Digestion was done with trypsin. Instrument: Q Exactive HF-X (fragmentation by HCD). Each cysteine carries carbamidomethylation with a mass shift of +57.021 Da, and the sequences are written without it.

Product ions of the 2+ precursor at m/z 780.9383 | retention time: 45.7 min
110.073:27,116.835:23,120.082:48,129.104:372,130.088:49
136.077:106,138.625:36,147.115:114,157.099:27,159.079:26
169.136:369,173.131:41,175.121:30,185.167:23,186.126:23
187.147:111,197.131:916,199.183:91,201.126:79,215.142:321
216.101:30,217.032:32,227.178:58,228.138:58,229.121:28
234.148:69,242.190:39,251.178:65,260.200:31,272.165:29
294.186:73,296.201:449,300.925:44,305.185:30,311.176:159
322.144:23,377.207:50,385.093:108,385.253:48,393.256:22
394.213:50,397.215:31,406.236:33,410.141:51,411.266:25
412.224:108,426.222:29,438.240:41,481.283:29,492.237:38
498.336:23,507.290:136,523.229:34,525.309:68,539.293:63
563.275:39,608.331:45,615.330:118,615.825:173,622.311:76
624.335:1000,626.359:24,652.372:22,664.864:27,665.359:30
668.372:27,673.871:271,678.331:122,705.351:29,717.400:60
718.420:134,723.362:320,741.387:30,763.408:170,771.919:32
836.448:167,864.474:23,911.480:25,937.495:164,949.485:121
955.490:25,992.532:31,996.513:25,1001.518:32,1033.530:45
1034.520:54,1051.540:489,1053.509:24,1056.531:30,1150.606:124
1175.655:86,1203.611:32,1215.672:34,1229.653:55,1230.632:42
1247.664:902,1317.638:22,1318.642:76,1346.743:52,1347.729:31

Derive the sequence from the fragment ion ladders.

The neutral mass of the precursor (m/z 780.9383, 2+) is 1559.862 Da.

The y ladder begins at 19.018 (water plus a proton) and is read from the C-terminus:
y1 147.115: +128.097 = K
y2 234.148: +87.033 = S
y3 305.185: +71.037 = A
y4 406.236: +101.051 = T
y6 622.311: +216.075 = a gap, perhaps D + T, or E + S
y7 723.362: +101.051 = T
y8 836.448: +113.086 = L/I
y9 937.495: +101.047 = T
y10 1051.540: +114.045 = N
y11 1150.606: +99.066 = V
y12 1247.664: +97.058 = P
y13 1346.743: +99.079 = V
Last y ion to whole peptide (MH+): 214.13 = a gap, perhaps L/I + T

b series from the N-terminal end, starting value H+ (1.007):
b2 215.142: +214.135 = a gap, perhaps L/I + T
b4 411.266: +196.124 = a gap, perhaps P + V

Reading, N- to C-terminus: [214.135]VPVNTLT[216.075]TASK (unresolved stretches are given as masses). Read L as L or I.

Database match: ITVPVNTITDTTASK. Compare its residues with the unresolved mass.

214.135 Da is IT, whose residues add up to 214.132.
216.075 Da is DT, whose residues add up to 216.075.
Its calculated mass is 1559.841 Da, and the precursor gives 1559.862.

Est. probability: 0.99
Peak assignments: y1-H2O at 129.104, y1-NH3 at 130.088, y1 at 147.115, internal AS at 159.079, internal TV-CO at 173.131, a2 at 187.147, b2-H2O at 197.131, internal TV at 201.126, b2 at 215.142, internal NT at 216.101, y2 at 234.148, b3-H2O at 296.201, y3 at 305.185, internal PVN at 311.176, b4-H2O at 393.256, y4 at 406.236, b4 at 411.266, internal PVNT at 412.224, internal PVNTI at 525.309, y12-H2O++ at 615.330, y12-NH3++ at 615.825, y6 at 622.311, y12++ at 624.335, internal PVNTIT at 626.359, y13-H2O++ at 664.864, y13-NH3++ at 665.359, y13++ at 673.871, y7-H2O at 705.351, y7 at 723.362, y8 at 836.448, y9 at 937.495, y10-H2O at 1033.530, y10-NH3 at 1034.520, y10 at 1051.540, y11 at 1150.606, y12-H2O at 1229.653, y12-NH3 at 1230.632, y12 at 1247.664, y13 at 1346.743